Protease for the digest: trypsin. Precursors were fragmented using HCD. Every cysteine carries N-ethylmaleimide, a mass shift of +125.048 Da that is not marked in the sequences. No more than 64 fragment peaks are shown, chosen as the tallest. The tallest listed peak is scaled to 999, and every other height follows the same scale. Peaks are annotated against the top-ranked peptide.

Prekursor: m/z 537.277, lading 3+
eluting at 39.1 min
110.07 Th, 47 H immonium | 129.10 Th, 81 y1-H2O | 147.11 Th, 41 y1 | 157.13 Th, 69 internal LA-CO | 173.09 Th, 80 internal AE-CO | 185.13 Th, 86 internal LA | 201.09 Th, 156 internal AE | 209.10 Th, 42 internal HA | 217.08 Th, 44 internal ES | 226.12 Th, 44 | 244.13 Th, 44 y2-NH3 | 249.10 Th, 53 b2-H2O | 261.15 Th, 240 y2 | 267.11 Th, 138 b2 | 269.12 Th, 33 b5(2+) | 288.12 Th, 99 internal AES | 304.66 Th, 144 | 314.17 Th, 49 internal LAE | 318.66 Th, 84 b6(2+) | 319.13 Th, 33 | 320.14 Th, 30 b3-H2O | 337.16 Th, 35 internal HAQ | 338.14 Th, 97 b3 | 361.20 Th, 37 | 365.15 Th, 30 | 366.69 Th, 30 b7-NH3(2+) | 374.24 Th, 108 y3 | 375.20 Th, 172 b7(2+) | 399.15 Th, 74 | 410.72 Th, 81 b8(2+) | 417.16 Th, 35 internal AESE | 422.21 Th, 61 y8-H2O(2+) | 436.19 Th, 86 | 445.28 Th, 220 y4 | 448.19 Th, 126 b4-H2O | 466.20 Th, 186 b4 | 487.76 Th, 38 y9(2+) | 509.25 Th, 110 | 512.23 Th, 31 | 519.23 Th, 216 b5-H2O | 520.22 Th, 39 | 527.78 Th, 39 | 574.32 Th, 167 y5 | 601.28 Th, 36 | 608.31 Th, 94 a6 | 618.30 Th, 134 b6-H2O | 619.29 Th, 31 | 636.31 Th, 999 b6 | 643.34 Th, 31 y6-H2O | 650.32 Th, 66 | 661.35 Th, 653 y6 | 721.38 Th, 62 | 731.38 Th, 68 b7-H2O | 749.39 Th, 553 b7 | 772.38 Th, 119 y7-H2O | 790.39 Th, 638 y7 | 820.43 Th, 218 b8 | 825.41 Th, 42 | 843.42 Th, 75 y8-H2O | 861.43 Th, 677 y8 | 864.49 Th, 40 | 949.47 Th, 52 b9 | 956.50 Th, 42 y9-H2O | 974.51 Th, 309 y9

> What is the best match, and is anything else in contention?
EHAQAVLAESEALNK (very strong)

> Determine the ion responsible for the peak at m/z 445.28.
The ion y4 accounts for m/z 445.28: the last 4 residues (ALNK), charge 1+.